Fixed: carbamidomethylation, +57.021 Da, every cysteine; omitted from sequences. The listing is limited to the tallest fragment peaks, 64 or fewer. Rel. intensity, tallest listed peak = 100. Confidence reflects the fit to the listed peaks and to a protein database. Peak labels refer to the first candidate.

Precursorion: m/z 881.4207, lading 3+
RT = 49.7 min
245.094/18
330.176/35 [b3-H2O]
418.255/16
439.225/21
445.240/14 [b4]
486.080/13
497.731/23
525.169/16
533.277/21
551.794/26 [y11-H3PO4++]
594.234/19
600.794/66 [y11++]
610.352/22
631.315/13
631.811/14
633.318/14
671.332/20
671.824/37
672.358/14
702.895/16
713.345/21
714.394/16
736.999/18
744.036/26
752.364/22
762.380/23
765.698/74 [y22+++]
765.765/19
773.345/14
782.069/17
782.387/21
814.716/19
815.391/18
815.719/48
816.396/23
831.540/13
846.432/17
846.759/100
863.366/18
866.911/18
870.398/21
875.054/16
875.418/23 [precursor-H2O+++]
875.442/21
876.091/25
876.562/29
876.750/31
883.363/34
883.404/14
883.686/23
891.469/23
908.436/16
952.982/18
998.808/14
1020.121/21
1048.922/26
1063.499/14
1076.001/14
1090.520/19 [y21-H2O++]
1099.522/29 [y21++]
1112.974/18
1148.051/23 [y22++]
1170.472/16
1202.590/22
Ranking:
1. ISFPPSCPDAVVATPPGAS[Phospho]PPVKDR [60%]
Neutral mass: 2641.240 Da

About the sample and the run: Species sampled: Homo sapiens. Enzyme: trypsin. Instrument of acquisition: autoflex.